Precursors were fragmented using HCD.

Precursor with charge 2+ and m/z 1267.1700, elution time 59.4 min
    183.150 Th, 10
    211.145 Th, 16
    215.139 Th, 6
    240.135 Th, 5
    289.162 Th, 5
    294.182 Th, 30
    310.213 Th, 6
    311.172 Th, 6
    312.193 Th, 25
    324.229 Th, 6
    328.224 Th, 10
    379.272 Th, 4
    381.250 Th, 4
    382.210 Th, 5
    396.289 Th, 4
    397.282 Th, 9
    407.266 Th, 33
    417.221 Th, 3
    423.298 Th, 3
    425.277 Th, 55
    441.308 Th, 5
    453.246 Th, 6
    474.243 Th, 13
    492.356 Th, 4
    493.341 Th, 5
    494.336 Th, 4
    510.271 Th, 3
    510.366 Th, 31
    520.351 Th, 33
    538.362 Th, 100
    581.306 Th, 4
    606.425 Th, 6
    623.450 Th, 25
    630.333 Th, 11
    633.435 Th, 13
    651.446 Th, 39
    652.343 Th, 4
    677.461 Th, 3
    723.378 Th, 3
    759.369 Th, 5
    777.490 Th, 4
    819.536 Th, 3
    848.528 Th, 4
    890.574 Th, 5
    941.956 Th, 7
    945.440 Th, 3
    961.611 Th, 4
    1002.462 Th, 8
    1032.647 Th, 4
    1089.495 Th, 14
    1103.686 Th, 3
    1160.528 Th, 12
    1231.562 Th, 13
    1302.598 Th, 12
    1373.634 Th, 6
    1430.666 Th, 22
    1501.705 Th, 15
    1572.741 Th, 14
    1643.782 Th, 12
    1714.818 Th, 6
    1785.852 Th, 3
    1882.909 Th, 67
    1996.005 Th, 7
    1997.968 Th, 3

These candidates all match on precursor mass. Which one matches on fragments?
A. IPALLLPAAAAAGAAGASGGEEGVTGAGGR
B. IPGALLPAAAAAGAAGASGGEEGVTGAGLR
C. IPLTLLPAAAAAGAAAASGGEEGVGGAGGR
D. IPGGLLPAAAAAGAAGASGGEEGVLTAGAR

C = IPLTLLPAAAAAGAAAASGGEEGVGGAGGR.

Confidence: fairly high, 90%
Explained peaks: 538.362 b5, 1882.909 y24, 425.277 b4, 651.446 b6, 520.351 b5-H2O, 407.266 b4-H2O, 510.366 a5, 294.182 PLT-H2O internal, 312.193 PLT internal, 623.450 a6, 1430.666 y18, 211.145 b2, 1501.705 y19, 1572.741 y20, 1089.495 y13, 633.435 b6-H2O, 1231.562 y15, 474.243 y6, 1160.528 y14, 1643.782 y21, 1302.598 y16, 630.333 y8, 328.224 LTL internal, 183.150 a2, 397.282 a4, 1002.462 y12, 941.956 y24^2, 1996.005 y25, 1714.818 y22, 310.213 LTL-H2O internal, 324.229 b3, 1373.634 y17, 215.139 LT internal, 453.246 PAAAAA internal, 311.172 PAAA internal, 759.369 y9, 382.210 PAAAA internal, 441.308 LTLL internal, 240.135 PAA internal, 890.574 b9, 289.162 y3, 961.611 b10, 1032.647 b11, 819.536 b8, 945.440 y11, 417.221 y5, 1785.852 y23, 1103.686 b12